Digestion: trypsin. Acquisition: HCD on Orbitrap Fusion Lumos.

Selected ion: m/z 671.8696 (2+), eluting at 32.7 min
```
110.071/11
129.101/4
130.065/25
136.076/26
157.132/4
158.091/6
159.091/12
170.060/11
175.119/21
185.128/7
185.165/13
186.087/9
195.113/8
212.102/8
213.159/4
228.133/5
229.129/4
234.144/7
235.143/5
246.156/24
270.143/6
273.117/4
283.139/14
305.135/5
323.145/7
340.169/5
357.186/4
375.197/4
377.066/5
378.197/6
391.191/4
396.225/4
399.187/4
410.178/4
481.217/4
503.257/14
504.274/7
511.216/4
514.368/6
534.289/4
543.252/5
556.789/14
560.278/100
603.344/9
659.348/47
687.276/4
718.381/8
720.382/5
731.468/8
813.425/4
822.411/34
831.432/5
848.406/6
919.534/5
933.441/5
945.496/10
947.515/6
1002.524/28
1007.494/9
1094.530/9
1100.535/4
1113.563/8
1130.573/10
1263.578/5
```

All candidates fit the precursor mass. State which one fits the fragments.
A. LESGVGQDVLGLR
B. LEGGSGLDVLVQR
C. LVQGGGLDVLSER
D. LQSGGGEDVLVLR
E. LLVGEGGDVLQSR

Candidate C: LVQGGGLDVLSER. For the b and y ions, the match counts are 1 for A, 1 for B, 9 for C, 1 for D and 2 for E.

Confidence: 99%
Ions assigned:
y10 1002.524
y1 175.119
y11-H2O++ 556.789
a2 185.165
y11 1130.573
y9 945.496
y5 603.344
y6 718.381
y11-NH3 1113.563
y4 504.274
y1-NH3 158.091
int(GGL) 228.133
y3 391.191
b2 213.159